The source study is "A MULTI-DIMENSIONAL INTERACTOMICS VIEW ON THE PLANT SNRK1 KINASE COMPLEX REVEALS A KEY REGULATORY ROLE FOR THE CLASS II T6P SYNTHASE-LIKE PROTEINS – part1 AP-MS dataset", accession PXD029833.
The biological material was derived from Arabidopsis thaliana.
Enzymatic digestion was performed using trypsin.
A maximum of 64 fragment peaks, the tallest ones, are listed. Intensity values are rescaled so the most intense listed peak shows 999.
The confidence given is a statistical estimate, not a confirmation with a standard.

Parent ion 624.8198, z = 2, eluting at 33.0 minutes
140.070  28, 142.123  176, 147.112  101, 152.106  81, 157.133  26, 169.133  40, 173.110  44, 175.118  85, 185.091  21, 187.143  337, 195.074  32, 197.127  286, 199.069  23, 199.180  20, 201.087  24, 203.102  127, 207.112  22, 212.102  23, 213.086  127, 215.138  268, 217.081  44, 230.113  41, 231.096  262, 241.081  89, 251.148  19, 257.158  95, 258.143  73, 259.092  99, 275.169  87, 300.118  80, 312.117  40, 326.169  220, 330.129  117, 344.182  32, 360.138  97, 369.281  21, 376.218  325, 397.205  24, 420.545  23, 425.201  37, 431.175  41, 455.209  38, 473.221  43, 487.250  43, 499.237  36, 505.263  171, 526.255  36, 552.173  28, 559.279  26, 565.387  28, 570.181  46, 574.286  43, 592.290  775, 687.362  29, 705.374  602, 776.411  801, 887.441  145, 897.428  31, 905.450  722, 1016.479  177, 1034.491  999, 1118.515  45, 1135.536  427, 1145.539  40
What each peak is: 147.112 y(1); 187.143 a(2); 197.127 b(2)-H2O; 199.069 int(SE-H2O); 201.087 int(EA); 203.102 int(TE-CO); 212.102 int(TQ-H2O); 213.086 int(TE-H2O); 215.138 b(2); 217.081 int(SE); 230.113 int(TQ); 231.096 int(TE); 241.081 int(EE-H2O); 257.158 y(2)-H2O; 258.143 y(2)-NH3; 259.092 int(EE); 275.169 y(2); 312.117 int(EEA-H2O); 326.169 b(3)-H2O; 330.129 int(EEA); 344.182 b(3); 360.138 int(TEE); 376.218 y(3); 431.175 int(TEEA); 455.209 b(4)-H2O; 473.221 b(4); 487.250 y(4)-H2O; 505.263 y(4); 574.286 y(5)-H2O; 592.290 y(5); 687.362 y(6)-H2O; 705.374 y(6); 776.411 y(7); 887.441 y(8)-H2O; 905.450 y(8); 1016.479 y(9)-H2O; 1034.491 y(9); 1118.515 y(10)-NH3; 1135.536 y(10)
Possible sequences: {"LTEEALSETQK": "99%"}
PTMs: none
Molecular formula: C52H89N13O22
Monoisotopic mass: 1247.6245 Da
Precursor error: +0.4 ppm
Explained intensity: 88%
Cleavages seen: 10 of 10
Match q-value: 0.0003
Neutral mass: 1247.625 Da
Stretches of unproven order: none